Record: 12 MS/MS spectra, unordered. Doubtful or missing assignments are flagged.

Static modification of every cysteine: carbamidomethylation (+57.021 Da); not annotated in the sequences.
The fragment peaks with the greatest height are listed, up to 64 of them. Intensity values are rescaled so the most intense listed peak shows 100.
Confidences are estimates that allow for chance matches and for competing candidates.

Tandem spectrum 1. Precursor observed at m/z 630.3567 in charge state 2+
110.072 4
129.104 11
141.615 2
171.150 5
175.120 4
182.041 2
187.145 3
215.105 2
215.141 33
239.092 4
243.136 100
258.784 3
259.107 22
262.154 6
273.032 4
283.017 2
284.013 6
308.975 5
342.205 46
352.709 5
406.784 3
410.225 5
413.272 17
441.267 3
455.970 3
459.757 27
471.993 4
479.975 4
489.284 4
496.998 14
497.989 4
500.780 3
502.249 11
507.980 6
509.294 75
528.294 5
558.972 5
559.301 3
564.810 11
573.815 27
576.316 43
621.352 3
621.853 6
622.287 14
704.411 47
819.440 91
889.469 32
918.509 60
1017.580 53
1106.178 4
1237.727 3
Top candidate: LEVVDKSQVSR
How sure: 99%
Modifications: none | Calculated monoisotopic mass: 1258.6881 Da | Protein match: Lethal(3)malignant brain tumor-like protein 2 (L3MBTL2, Q969R5) | Measured neutral mass: 1258.699 Da | Order not fixed by the main ion series: Q8-V9
Fragment annotation:
y1	175.120
internal VD	215.105
a2	215.141
b2	243.136
y2	262.154
b3	342.205
y6^2+	352.709
y7^2+	410.225
y8^2+	459.757
y4	489.284
y9-17^2+	500.780
y9^2+	509.294
y10-18^2+	564.810
y10^2+	573.815
y5	576.316
p-18^2+	621.352
y6	704.411
y7	819.440
y8	918.509
y9	1017.580

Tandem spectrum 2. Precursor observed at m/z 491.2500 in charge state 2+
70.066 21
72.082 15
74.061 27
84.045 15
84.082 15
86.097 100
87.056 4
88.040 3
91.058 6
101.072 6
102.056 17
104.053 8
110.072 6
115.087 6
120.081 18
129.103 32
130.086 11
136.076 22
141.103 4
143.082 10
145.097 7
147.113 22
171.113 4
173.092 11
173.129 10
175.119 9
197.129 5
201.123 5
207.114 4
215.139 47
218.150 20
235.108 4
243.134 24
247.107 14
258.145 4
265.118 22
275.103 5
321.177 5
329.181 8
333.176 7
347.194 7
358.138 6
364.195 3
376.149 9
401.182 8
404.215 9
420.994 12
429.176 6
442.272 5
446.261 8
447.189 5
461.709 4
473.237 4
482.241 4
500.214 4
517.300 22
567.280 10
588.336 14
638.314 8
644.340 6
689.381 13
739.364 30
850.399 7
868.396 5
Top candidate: LQ(deam)TAYAGEK
How sure: 99%
Modifications: deamidation on Q2 | Calculated monoisotopic mass: 980.4815 Da | Protein match: Spectrin beta chain, erythrocytic (SPTB, P11277) | Measured neutral mass: 980.485 Da | Order not fixed by the main ion series: G7-E8
Fragment annotation:
immonium T	74.061
immonium E-18	84.045
immonium K-17	84.082
immonium L/I	86.097
immonium E	102.056
y1-18	129.103
y1-17	130.086
immonium Y	136.076
y1	147.113
a2	215.139
b2	243.134
y2-18	258.145
y3	333.176
y4	404.215
p-18^2+	482.241
y5	567.280
y6	638.314
y7	739.364
y8-18	850.399
y8	868.396
Probably mixed in: EYTAAVEAK (2+, m/z 491.25): y2 218.150, y3 347.194, y4 446.261, y5 517.300, y6 588.336, y7 689.381

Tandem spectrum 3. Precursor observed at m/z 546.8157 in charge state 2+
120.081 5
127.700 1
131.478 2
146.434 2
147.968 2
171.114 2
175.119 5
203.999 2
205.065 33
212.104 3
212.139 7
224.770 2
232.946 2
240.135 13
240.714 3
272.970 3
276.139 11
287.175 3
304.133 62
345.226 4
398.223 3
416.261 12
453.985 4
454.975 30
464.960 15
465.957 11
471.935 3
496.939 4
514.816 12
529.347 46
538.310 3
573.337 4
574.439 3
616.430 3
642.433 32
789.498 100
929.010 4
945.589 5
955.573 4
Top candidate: M(ox)GVFILAGIR
How sure: 99%
Modifications: oxidation on M1 | Calculated monoisotopic mass: 1091.6161 Da | Protein match: P3 protein (SLC10A3, P09131) | Measured neutral mass: 1091.617 Da | Order not fixed by the main ion series: G8-I9
Fragment annotation:
immonium F	120.081
internal GI	171.114
y1	175.119
b2	205.065
b3-64	240.135
a3	276.139
b3	304.133
y3	345.226
y4	416.261
p-64^2+	514.816
y5	529.347
p-17^2+	538.310
y6	642.433
y7	789.498
y9	945.589

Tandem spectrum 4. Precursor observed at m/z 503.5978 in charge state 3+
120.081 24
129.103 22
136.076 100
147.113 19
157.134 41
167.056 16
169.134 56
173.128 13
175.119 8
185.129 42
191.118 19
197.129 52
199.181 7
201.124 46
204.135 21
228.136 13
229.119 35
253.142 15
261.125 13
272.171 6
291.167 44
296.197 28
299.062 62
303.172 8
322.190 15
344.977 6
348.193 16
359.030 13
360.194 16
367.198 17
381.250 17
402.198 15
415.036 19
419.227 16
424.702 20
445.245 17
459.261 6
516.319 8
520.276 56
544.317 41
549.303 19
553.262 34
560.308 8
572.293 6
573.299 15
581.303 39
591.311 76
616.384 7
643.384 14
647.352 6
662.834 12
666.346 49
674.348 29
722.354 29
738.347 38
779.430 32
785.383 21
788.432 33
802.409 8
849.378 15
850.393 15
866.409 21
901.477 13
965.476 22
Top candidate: IAYPVVQM(ox)ATQSGK
How sure: 99%
Modifications: oxidation on M8 | Calculated monoisotopic mass: 1507.7705 Da | Protein match: E3 ubiquitin-protein ligase MYLIP (MYLIP, Q8WY64) | Measured neutral mass: 1507.772 Da | Order not fixed by the main ion series: I1-A2
Fragment annotation:
y1-18	129.103
immonium Y	136.076
y1	147.113
a2	157.134
internal PV-28	169.134
b2	185.129
internal PV	197.129
y2	204.135
internal VQ	228.136
internal YP	261.125
y3	291.167
internal PVV	296.197
b3	348.193
internal YPV	360.194
y4-17	402.198
y4	419.227
y8-18^2+	424.702
b4	445.245
internal YPVV	459.261
a5	516.319
y5	520.276
b5	544.317
y11-64^2+	549.303
y11-18^2+	572.293
y6-18	573.299
y11^2+	581.303
y6	591.311
b6	643.384
y12^2+	662.834
y7-64	674.348
y7	738.347
y8-64	802.409
y8-17	849.378
y8	866.409
y9-64	901.477
y9	965.476

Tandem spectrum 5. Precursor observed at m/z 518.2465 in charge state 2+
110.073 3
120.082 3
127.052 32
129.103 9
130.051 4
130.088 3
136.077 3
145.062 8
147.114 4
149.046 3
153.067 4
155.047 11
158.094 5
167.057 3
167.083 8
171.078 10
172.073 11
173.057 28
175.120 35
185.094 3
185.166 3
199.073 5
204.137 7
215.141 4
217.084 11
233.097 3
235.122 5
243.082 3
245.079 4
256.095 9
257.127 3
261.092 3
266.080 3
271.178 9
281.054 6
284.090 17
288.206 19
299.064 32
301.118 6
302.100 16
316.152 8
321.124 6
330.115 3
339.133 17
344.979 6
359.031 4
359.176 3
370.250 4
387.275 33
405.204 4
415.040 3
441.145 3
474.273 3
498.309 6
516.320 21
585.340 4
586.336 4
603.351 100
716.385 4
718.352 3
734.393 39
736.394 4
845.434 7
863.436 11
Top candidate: GN(deam)EMSEVLR
How sure: 99%
Modifications: deamidation on N2 | Calculated monoisotopic mass: 1034.4703 Da | Protein match: V-type proton ATPase catalytic subunit A (ATP6V1A, P38606) | Measured neutral mass: 1034.478 Da | Order not fixed by the main ion series: G1-N2
Fragment annotation:
a2	145.062
b2-18	155.047
y1-17	158.094
b2	173.057
y1	175.120
internal SE-18	199.073
internal SE	217.084
internal EM-28	233.097
internal EM-18	243.082
internal N(deam)E	245.079
internal EM	261.092
y2-17	271.178
b3-18	284.090
y2	288.206
b3	302.100
internal SEV	316.152
y3-17	370.250
y3	387.275
y4-18	498.309
y4	516.320
y5-18	585.340
y5	603.351
y6-18	716.385
y6	734.393
y7-18	845.434
y7	863.436

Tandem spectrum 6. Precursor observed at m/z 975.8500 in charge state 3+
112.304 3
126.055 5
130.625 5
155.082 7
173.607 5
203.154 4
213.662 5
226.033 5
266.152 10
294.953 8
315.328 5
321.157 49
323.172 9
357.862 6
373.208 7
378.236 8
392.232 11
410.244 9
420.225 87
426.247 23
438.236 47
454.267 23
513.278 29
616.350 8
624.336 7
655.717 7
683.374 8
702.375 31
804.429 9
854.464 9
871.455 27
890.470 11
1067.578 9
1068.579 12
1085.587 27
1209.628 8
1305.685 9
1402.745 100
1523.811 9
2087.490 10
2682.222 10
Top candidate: AVTTVTQSTPVPGPSVPPPEELQVSPGPR selected as M+1
How sure: 55%
Measured neutral mass: 2924.528 Da (M+1 peak)
Fragment annotation:
b4	373.208
y4	426.247
internal PGPSV	438.236
b5-18	454.267
y5	513.278
b7-18	683.374
b9-18	871.455
b11-18	1067.578
b11-18 iso1	1068.579
b11	1085.587
y12	1305.685
y13	1402.745

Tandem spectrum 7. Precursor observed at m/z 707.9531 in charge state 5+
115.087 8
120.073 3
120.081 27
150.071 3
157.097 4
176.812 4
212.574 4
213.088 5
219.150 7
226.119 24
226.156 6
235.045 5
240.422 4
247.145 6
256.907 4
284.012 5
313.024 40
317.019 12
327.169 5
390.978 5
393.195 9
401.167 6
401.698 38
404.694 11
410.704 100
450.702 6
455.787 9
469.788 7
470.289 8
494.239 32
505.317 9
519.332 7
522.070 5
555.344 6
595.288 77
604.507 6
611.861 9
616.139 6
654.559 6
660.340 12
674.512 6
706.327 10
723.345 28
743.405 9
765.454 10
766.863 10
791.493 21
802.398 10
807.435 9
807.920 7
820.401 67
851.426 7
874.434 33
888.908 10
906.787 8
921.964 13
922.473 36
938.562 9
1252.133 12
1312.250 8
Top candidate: FRKFLVFVANFDENDPKTFEGVDPQTTSMR
How sure: 90%
Modifications: none | Calculated monoisotopic mass: 3534.7242 Da | Protein match: Rab GDP dissociation inhibitor alpha (GDI1, P31150) | Measured neutral mass: 3534.729 Da | Order not fixed by the main ion series: F1-V6, V8-N10, F11-E13, N14-D15, P16-D23, S28-R30
Fragment annotation:
immonium F	120.081
internal GV	157.097
internal DP	213.088
internal VF-28	219.150
internal PQ	226.119
internal PK	226.156
internal VF	247.145
internal PQT	327.169
y3	393.195
internal EGVD	401.167
y7-18^2+	401.698
y7^2+	410.704
b7^2+	469.788
b7^2+ iso1	470.289
y4	494.239
y5	595.288
b10^2+	611.861
internal PKTFEG	660.340
y6-17	706.327
y6	723.345
b6	791.493
y7-18	802.398
b13^2+	807.435
y7	820.401
b15^2+	921.964
b7	938.562

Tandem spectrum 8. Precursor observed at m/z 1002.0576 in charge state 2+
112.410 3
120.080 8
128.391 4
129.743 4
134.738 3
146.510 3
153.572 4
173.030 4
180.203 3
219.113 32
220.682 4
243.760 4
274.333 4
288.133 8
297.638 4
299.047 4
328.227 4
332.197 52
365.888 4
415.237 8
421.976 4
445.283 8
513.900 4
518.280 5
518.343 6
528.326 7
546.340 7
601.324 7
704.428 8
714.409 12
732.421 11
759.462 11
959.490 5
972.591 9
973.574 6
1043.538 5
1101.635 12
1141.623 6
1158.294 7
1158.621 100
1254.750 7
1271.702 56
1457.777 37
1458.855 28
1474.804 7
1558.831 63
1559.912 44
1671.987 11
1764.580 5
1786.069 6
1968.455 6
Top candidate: FALITWIGENVSGLQRAK
How sure: 90%
Modifications: none | Calculated monoisotopic mass: 2002.1000 Da | Protein match: Coactosin-like protein (COTL1, Q14019) | Measured neutral mass: 2002.101 Da | Order not fixed by the main ion series: F1-A2, G8-K18
Fragment annotation:
immonium F	120.080
b2	219.113
internal TW	288.133
b3	332.197
b4	445.283
b5-18	528.326
b6-18	714.409
y11	1158.621
y12	1271.702
y13	1457.777
y14	1558.831

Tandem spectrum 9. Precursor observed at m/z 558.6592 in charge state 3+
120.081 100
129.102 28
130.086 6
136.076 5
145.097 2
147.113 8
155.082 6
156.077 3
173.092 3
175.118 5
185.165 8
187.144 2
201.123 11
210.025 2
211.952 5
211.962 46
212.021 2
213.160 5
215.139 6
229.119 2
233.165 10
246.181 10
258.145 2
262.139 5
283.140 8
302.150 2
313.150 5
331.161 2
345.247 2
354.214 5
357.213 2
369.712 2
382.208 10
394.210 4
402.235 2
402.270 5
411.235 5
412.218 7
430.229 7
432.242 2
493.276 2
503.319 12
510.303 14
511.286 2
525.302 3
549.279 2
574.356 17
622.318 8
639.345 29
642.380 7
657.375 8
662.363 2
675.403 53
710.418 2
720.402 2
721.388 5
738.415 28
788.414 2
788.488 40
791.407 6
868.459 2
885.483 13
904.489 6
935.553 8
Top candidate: DIKPANVFITATGVVK selected as M+1
How sure: 90%
Modifications: none | Calculated monoisotopic mass: 1671.9560 Da | Measured neutral mass: 1672.956 Da (M+1 peak) | Order not fixed by the main ion series: D1-I2, P4-A5
Fragment annotation:
immonium F	120.081
y1-18	129.102
y1-17	130.086
internal TA-28	145.097
y1	147.113
internal TA-18	155.082
internal TA	173.092
internal IT-28	187.144
a2	201.123
internal IT	215.139
b2	229.119
y2	246.181
internal TGV	258.145
internal PAN	283.140
internal TATG	331.161
y3	345.247
b3	357.213
b7^2+	369.712
internal PANV	382.208
y4	402.270
internal KPAN	411.235
y5	503.319
b5	525.302
y6	574.356
b6-17	622.318
b6	639.345
y7	675.403
a7	710.418
b7-18	720.402
b7-17	721.388
b7	738.415
y8	788.488
b8-17	868.459
b8	885.483
y9	935.553

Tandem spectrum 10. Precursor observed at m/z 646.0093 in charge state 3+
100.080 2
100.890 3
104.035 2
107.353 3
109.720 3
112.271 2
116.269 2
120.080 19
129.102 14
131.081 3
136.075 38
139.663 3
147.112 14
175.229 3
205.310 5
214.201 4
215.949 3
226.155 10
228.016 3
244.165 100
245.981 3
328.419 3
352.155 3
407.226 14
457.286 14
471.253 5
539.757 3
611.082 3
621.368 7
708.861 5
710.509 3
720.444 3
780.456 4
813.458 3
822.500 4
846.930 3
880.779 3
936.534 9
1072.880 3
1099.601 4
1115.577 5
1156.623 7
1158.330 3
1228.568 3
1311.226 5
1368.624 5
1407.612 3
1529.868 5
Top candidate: ARTKPPEGYDTVTLYPK
How sure: 90%
Modifications: none | Calculated monoisotopic mass: 1935.0102 Da | Protein match: PDZ and LIM domain protein 3 (PDLIM3, Q53GG5) | Measured neutral mass: 1935.006 Da | Order not fixed by the main ion series: A1-K4, P5-T13
Fragment annotation:
y1-18	129.102
immonium Y	136.075
y1	147.112
y2-18	226.155
y2	244.165
y3	407.226
b4	457.286
b13^2+	708.861
b15^2+	846.930

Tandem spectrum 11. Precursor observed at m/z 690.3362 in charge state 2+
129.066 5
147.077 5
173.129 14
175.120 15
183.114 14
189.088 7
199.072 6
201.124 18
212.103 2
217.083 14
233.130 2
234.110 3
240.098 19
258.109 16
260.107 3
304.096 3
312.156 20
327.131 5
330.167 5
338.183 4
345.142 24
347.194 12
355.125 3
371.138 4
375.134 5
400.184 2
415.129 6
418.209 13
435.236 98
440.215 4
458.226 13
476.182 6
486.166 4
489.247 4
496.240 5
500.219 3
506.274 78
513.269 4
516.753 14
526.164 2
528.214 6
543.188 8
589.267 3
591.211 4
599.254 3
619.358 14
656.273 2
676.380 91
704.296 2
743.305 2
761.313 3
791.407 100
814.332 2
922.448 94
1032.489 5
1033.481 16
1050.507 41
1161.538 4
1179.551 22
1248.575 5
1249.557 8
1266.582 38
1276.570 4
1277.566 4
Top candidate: ISQ(deam)QMDGLAPYR
How sure: 99%
Modifications: deamidation on Q3 | Calculated monoisotopic mass: 1378.6551 Da | Protein match: E3 ubiquitin-protein ligase MYLIP (MYLIP, Q8WY64) | Measured neutral mass: 1378.658 Da | Order not fixed by the main ion series: none
Fragment annotation:
a2	173.129
y1	175.120
b2-18	183.114
internal SQ(deam)-28	189.088
internal SQ(deam)-18	199.072
b2	201.124
internal SQ(deam)	217.083
internal Q(deam)Q	258.109
internal QM	260.107
internal MDG	304.096
b3-18	312.156
internal SQ(deam)Q-18	327.131
b3	330.167
y2	338.183
internal SQ(deam)Q	345.142
internal QMD	375.134
y3-17	418.209
y3	435.236
b4-18	440.215
b4	458.226
internal SQ(deam)QM	476.182
y4-17	489.247
y4	506.274
y9-18^2+	516.753
b5	589.267
y5	619.358
y6	676.380
b6	704.296
b7-18	743.305
b7	761.313
y7	791.407
y8	922.448
y9-18	1032.489
y9-17	1033.481
y9	1050.507
y10-18	1161.538
y10	1179.551
y11-18	1248.575
y11-17	1249.557
y11	1266.582

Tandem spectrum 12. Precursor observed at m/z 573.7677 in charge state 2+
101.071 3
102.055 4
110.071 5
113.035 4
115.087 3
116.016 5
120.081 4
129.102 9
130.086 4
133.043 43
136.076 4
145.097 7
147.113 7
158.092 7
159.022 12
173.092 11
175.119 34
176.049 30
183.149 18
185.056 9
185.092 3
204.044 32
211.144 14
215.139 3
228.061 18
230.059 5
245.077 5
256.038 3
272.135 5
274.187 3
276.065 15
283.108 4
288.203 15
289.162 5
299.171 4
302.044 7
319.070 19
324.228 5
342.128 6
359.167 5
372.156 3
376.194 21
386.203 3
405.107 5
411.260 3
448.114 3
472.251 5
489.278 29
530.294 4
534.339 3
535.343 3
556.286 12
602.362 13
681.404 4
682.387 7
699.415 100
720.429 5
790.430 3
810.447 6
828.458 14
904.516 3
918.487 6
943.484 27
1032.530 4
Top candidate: (carb)-CDEPILSNR
How sure: 99%
Modifications: carbamylation on the N-terminus | Calculated monoisotopic mass: 1145.5135 Da | Protein match: Phosphatidylethanolamine-binding protein 1 (PEBP1, P30086) | Measured neutral mass: 1145.521 Da | Order not fixed by the main ion series: none
Fragment annotation:
immonium E	102.055
immonium C(cam)	133.043
y1-17	158.092
y1	175.119
a1	176.049
internal PI-28	183.149
b1	204.044
internal PI	211.144
internal DE	245.077
y2-17	272.135
y2	289.162
b2	319.070
internal PIL	324.228
internal DEP	342.128
y3-17	359.167
y3	376.194
internal PILS	411.260
b3	448.114
y8^2+	472.251
y4	489.278
y5	602.362
y6-18	681.404
y6-17	682.387
y6	699.415
y7-18	810.447
y7	828.458
y8	943.484

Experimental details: Derived from Homo sapiens. The protein sample was treated with trypsin for digestion. Fragment ions were generated by HCD.